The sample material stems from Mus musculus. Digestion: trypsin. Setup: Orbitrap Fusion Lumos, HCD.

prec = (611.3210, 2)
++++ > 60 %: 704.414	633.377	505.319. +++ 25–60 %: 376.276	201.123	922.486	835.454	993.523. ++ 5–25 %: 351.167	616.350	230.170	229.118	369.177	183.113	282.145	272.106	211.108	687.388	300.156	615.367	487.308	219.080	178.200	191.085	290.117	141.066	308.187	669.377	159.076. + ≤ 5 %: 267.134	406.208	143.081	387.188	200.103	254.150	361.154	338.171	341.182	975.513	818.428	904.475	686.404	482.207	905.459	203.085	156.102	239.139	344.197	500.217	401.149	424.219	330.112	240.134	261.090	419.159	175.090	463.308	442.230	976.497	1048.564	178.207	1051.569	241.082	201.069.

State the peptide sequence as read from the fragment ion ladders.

At charge 2+, a precursor m/z of 611.3210 gives a neutral mass of 1220.627 Da.

From a start of water plus a proton (19.018), the y ions read from the C-terminal end:
y1 376.276: +357.258 = K(+229.16)
y2 505.319: +129.043 = E
y3 633.377: +128.058 = Q
y4 704.414: +71.037 = A
y5 835.454: +131.040 = M
y6 922.486: +87.032 = S
y7 993.523: +71.037 = A
Taking the last y ion from MH+ leaves 228.11 = a gap consistent with D + L/I, or E + V, or M + P

b series | from N-terminus | start H+ (1.007):
b2 229.118: +228.111 = a gap consistent with D + L/I, or E + V, or M + P
b3 300.156: +71.038 = A
b4 387.188: +87.032 = S

So far the sequence reads [gap 228.111]ASMAQEK(tmt), with masses in place of the unread parts.

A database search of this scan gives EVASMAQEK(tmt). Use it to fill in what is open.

228.111 = EV (calculated 228.111)
The whole peptide comes to 1220.627 Da, against 1220.627 measured.

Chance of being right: 99%
Ion assignments: int AS-18 at 141.07, int AS at 159.08, int MA-28 at 175.09, int SM-28 at 191.09, int AQ at 200.10, int SM-18 at 201.07, a2 at 201.12, int MA at 203.09, b2-18 at 211.11, int SM at 219.08, b2 at 229.12, intact tag at 230.17, int ASM-18 at 272.11, b3-18 at 282.15, int ASM at 290.12, b3 at 300.16, y4-17(2+) at 344.20, int ASMA at 361.15, b4-18 at 369.18, y1 at 376.28, b4 at 387.19, y2-18 at 487.31, b5-18 at 500.22, y2 at 505.32, y3-18 at 615.37, y3-17 at 616.35, y3 at 633.38, y4-18 at 686.40, y4-17 at 687.39, y4 at 704.41, y5-17 at 818.43, y5 at 835.45, y6-18 at 904.48, y6-17 at 905.46, y6 at 922.49, y7-18 at 975.51, y7-17 at 976.50, y7 at 993.52